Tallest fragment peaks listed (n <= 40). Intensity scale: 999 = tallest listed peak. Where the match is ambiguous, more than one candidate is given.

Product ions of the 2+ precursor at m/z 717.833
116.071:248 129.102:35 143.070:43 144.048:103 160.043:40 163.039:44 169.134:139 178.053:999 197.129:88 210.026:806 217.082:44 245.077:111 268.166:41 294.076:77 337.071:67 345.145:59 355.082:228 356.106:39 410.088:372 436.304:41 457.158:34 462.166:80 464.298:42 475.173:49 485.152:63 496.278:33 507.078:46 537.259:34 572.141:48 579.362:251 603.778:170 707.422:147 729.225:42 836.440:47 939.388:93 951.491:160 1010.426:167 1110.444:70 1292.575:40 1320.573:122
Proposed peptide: LDPVAGYKEPAC[+57.0215]D - strong
Modifications: carbamidomethylation on C12
Formula: C62H95N15O22S
Monoisotopic mass: 1433.6497 Da
Matched intensity: 12%
Source protein: Alpha-2-HS-glycoprotein (AHSG, P12763)
Residues: 21-33
Organism: Bos taurus
Assigned peaks: 294.08 = y2, 462.17 = y4, 496.28 = b5, 603.78 = y11^2, 939.39 = y8, 1010.43 = y9

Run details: organism=Homo sapiens. Conditions of this sample: genotype: CPE knockout. No digest: the peptides were measured without adding a protease. Source instrument: Orbitrap Exploris 480.